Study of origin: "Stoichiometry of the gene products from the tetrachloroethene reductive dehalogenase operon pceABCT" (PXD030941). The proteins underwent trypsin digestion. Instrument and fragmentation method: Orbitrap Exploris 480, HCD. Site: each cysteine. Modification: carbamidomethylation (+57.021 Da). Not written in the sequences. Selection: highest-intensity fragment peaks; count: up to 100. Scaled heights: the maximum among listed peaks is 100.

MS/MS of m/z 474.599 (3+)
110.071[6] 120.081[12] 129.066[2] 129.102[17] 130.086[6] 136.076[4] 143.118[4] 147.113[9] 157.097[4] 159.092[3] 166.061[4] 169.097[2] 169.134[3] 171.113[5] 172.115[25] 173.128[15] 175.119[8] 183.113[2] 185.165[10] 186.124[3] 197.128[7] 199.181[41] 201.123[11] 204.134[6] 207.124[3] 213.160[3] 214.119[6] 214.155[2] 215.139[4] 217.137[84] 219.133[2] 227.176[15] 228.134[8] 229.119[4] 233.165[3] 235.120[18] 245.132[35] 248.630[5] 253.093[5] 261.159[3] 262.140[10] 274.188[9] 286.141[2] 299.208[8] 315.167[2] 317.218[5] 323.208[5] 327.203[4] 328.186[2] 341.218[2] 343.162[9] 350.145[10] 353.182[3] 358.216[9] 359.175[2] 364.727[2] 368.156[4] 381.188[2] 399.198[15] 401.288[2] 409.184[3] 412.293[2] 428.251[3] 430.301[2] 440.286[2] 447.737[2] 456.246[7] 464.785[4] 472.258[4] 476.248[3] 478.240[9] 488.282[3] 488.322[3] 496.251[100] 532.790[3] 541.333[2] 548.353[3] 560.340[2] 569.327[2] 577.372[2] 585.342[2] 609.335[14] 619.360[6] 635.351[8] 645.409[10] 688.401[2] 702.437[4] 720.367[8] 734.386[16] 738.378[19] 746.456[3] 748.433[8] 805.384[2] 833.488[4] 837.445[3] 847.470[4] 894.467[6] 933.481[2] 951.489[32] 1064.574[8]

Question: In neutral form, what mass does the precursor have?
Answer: Mass (neutral) 1420.775 Da, computed as (m/z − 1.00728) × 3.

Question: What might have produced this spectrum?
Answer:
  MLILGGVEIPHDK 0.99

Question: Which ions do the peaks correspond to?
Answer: immonium H at 110.071 | y(1)-H2O at 129.102 | y(1)-NH3 at 130.086 | internal LG-CO at 143.118 | y(1) at 147.113 | internal GV at 157.097 | internal LG at 171.113 | internal LI-CO at 199.181 | internal VE-CO at 201.123 | internal PH-CO at 207.124 | internal GGV at 214.119 | a(2) at 217.137 | internal LI at 227.176 | internal LGG at 228.134 | internal VE at 229.119 | internal PH at 235.120 | b(2) at 245.132 | y(4)++ at 248.630 | internal HD at 253.093 | y(2) at 262.140 | internal GVE at 286.141 | internal LGGV at 327.203 | internal ILGG at 341.218 | internal GGVE at 343.162 | internal PHD at 350.145 | b(3) at 358.216 | y(3)-H2O at 381.188 | y(3) at 399.198 | y(8)++ at 447.737 | y(9)++ at 476.248 | y(4)-H2O at 478.240 | y(4) at 496.251 | y(10)++ at 532.790 | b(6) at 585.342 | y(5) at 609.335 | y(6)-H2O at 720.367 | y(6) at 738.378 | y(7) at 837.445 | y(8) at 894.467 | y(9)-H2O at 933.481 | y(9) at 951.489 | y(10) at 1064.574

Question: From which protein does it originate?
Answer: Bifunctional enzyme IspD/IspF (ispDF, A0A857DFD9), residues 255 to 267.